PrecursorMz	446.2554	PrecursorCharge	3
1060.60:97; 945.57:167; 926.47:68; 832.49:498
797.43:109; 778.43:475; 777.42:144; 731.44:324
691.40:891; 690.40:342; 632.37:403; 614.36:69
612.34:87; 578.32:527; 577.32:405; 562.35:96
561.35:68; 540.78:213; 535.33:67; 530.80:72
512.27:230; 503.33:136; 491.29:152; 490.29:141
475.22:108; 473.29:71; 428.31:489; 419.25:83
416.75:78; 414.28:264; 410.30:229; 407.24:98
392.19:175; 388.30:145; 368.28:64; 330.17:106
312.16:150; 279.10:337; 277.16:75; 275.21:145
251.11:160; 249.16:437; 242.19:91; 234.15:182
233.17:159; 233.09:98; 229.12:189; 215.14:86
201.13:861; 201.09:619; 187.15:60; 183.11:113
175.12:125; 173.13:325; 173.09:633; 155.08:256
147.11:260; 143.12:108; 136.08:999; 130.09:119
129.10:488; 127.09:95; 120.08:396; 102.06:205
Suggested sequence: IYDLTVEDLKK 99%
PTMs: none
Calculated monoisotopic mass: 1335.7286 Da
Mass error: +11.8 ppm
Bonds covered: 10 of 10
Ions assigned:
- 102.06: imm. E
- 129.10: y1-H2O
- 130.09: y1-NH3
- 136.08: imm. Y
- 147.11: y1
- 249.16: a2
- 275.21: y2
- 277.16: b2
- 312.16: DLT-H2O internal
- 330.17: DLT internal
- 388.30: y3
- 392.19: b3
- 416.75: y7++
- 473.29: y8++
- 503.33: y4
- 530.80: y9++
- 612.34: y10++
- 614.36: y5-H2O
- 632.37: y5
- 731.44: y6
- 832.49: y7
- 945.57: y8
- 1060.60: y9
Likely co-fragmented peptide: AELSALMR (2+, m/z 445.75): y1 175.12, b2 201.09, y3 419.25, y4 490.29, y5 577.32, y6 690.40

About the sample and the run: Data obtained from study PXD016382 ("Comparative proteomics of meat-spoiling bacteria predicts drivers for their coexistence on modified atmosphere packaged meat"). Sample details: material: bacterial cells; medium: meat simulation medium; time: exponential growth phase. The digesting enzyme was trypsin. Acquisition: HCD on Q Exactive HF-X.